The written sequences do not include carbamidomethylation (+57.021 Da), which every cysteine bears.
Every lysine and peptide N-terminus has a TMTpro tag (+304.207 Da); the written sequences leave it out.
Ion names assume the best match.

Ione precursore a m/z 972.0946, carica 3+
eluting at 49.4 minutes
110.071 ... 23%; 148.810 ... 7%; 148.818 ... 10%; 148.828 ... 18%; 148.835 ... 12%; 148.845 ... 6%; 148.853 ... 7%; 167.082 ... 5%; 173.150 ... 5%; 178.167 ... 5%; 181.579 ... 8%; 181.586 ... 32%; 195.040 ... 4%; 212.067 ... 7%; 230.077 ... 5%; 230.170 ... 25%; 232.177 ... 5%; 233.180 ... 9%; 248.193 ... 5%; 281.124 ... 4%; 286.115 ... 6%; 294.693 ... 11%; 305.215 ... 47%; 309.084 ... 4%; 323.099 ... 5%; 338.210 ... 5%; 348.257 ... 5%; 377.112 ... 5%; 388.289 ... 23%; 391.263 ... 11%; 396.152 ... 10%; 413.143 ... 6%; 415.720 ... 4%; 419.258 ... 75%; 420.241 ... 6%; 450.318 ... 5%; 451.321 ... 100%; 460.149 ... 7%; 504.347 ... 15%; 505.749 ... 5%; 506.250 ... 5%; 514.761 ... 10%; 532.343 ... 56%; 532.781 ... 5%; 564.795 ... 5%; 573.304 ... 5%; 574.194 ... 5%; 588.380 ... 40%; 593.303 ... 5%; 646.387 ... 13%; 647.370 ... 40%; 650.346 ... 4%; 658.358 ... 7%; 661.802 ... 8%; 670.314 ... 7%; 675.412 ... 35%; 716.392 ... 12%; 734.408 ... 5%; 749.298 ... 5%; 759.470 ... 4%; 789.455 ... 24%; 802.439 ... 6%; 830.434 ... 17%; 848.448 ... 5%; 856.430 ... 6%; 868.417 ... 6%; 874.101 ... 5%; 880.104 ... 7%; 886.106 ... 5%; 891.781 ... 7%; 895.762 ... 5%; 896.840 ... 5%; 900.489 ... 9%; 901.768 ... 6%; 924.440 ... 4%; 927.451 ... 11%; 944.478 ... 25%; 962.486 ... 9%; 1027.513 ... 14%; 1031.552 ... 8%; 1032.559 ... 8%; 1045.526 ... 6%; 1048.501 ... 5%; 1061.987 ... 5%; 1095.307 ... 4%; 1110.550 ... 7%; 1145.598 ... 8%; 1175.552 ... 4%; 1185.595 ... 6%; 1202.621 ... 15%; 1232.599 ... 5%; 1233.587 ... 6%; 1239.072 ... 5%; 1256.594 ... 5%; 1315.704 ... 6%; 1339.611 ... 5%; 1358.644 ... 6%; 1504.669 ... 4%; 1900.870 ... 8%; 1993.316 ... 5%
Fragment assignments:
110.071	immonium H
230.077	internal ND
286.115	internal GNN
294.693	y2^2
305.215	whole tag
338.210	y3^2
377.112	internal M[Oxidation]ND
391.263	a1
419.258	b1
451.321	y1
504.347	a2
532.343	b2
564.795	y7-NH3^2
573.304	y7^2
588.380	y2
593.303	y8-NH3^2
647.370	b3
658.358	y9^2
675.412	y3
716.392	b4-H3PO4
789.455	y4
830.434	b5-H3PO4
900.489	y5-NH3
944.478	b6-H3PO4
1031.552	y6
1032.559	y6 M+1
1145.598	y7
1185.595	y8-NH3
1202.621	y8
1315.704	y9
Potential peptides:
1. NIDS[Phospho]NNT[Phospho]M[Oxidation]NDLGNNQNSHK: confident
Mass error: +0.3 ppm; Bond coverage: 11 of 18; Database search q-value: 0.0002; Protein: non-specific serine/threonine protein kinase (PF3D7_0302100, O77306); Taxon: Plasmodium falciparum

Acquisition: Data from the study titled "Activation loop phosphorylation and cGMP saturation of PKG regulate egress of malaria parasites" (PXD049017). Organism of origin: Plasmodium falciparum 3D7. Digestion was done with trypsin. Acquisition: HCD on Orbitrap Eclipse.